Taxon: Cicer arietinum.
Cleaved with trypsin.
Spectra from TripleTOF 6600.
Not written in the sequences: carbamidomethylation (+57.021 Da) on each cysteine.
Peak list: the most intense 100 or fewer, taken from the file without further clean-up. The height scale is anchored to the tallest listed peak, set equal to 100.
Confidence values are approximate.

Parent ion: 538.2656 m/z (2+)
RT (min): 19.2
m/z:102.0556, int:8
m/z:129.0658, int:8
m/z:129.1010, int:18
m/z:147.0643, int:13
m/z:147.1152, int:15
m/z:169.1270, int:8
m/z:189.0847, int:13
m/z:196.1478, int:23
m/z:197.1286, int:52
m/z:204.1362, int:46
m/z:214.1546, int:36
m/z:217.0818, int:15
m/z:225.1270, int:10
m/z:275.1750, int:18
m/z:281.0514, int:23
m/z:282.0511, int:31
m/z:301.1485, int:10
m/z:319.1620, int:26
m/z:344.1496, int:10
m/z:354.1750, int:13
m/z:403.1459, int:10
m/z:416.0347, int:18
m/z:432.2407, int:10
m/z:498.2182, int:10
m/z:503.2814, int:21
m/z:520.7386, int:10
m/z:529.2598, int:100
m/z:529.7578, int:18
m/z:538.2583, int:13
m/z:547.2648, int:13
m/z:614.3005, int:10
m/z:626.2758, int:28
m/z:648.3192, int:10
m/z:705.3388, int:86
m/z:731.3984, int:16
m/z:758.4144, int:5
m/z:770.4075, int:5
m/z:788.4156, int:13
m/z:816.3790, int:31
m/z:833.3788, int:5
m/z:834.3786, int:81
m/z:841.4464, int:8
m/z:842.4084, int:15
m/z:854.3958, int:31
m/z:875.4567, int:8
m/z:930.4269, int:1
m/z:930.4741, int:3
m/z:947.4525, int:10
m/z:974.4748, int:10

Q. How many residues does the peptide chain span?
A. Peptide length = 10 residues.

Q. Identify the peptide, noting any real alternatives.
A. QIEGTDLDGK, probability 99%

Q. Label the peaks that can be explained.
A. y1 147.1152, y2 204.1362, y3 319.1620, y4 432.2407, y5 547.2648, y6 648.3192, y7 705.3388, y8 834.3786, y9 947.4525, b5 529.2598, y1-H2O 129.1010, y3-H2O 301.1485, y8-H2O 816.3790, y9-NH3 930.4269, b2-NH3 225.1270, b6-H2O 626.2758, b8-H2O 854.3958, a2 214.1546, internal-TD-CO 189.0847, internal-TD 217.0818, internal-EGTD 403.1459, Imm-E 102.0556